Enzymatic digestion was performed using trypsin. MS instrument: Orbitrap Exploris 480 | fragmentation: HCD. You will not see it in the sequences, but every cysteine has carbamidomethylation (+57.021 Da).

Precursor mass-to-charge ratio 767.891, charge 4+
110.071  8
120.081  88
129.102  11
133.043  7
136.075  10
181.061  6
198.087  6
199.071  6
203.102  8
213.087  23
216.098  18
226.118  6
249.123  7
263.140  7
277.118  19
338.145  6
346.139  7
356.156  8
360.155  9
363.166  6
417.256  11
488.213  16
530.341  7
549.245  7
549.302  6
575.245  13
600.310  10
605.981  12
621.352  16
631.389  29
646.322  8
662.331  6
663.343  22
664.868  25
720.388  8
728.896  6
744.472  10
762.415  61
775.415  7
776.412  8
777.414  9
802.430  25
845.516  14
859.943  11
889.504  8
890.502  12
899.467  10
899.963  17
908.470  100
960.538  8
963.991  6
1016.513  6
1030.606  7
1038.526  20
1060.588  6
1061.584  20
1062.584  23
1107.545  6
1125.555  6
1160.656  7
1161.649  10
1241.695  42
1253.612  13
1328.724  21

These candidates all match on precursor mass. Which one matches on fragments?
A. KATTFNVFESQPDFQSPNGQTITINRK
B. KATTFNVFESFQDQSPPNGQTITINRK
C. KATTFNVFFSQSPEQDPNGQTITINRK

A

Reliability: almost certain, 99%
Ion assignments:
- immonium F, 120.081
- y1-H2O, 129.102
- internal SQ-H2O, 198.087
- internal TT, 203.102
- internal PD, 213.087
- internal SQ, 216.098
- internal QP, 226.118
- internal TF, 249.123
- internal FE, 277.118
- internal SPNG, 356.156
- internal PDF, 360.155
- internal TFN, 363.166
- y3, 417.256
- internal QPDF, 488.213
- y4, 530.341
- b5, 549.302
- internal PDFQS, 575.245
- y16+++, 605.981
- y11++, 621.352
- y5, 631.389
- b6-NH3, 646.322
- b6, 663.343
- y12++, 664.868
- y13-NH3++, 720.388
- y13++, 728.896
- y6, 744.472
- b7, 762.415
- y14++, 802.430
- y7, 845.516
- y15++, 859.943
- y16-H2O++, 899.467
- y16-NH3++, 899.963
- y16++, 908.470
- y17-NH3++, 963.991
- y9, 1030.606
- b9, 1038.526
- b10-H2O, 1107.545
- b10, 1125.555
- y11, 1241.695
- b11, 1253.612
- y12, 1328.724